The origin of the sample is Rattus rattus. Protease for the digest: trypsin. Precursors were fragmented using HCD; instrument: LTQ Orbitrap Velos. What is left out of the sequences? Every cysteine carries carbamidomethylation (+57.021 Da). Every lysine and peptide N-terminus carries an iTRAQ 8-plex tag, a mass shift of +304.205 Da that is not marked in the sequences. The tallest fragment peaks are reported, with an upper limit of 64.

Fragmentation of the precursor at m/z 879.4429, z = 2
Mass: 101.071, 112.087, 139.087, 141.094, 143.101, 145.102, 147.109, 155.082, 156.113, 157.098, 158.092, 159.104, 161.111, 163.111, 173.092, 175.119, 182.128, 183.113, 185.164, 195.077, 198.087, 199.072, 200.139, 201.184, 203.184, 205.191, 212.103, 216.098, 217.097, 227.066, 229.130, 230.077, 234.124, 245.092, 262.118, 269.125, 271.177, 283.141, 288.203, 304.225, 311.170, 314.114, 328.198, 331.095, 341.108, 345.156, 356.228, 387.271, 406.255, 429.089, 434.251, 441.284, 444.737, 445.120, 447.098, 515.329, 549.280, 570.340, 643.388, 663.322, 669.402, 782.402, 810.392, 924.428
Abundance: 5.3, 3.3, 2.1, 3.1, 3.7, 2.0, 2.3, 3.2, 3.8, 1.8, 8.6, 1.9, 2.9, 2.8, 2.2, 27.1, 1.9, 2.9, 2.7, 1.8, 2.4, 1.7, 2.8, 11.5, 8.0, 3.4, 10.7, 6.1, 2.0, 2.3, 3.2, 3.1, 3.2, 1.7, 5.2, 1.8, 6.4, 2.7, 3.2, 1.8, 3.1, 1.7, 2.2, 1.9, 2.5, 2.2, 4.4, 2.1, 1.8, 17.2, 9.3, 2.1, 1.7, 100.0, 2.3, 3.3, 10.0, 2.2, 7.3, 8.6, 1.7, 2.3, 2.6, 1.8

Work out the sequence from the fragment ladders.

Precursor m/z = 879.4429, charge = 2+, neutral mass = 1756.871 Da.

Stepping through the y ions from the C-terminus, beginning from water plus a proton (19.018):
y1 175.119: +156.101 = R
y2 288.203: +113.084 = L/I
y3 387.271: +99.068 = V
y4 515.329: +128.058 = Q
MH+ minus the last y ion: 1242.55 = a gap, left open

b series, read from the N-terminus, starting from a proton (1.007):
b1 434.251: +433.244 = E with the terminal +304.21
b2 549.280: +115.029 = D
b3 663.322: +114.042 = N
b4 810.392: +147.070 = F
b5 924.428: +114.036 = N

b 924.428 plus y 515.329 differs from the neutral mass plus two protons by 319.13 = a gap, left open

That gives EDNFN(319.13 Da)QVLR; these steps do not settle the rest. L is written for L/I.

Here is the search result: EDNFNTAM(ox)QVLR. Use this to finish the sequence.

TAM(ox) accounts for the 319.13 gap (calc. 319.120).
Whole peptide: calculated 1756.872 Da, measured 1756.871.

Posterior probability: 0.99
Fragment matches: 101.071 immonium Q; 112.087 immonium R-NH3; 158.092 y1-NH3; 175.119 y1; 271.177 y2-NH3; 288.203 y2; 387.271 y3; 406.255 a1; 434.251 b1; 515.329 y4; 549.280 b2; 663.322 b3; 669.402 y6-CH4SO; 782.402 a4; 810.392 b4; 924.428 b5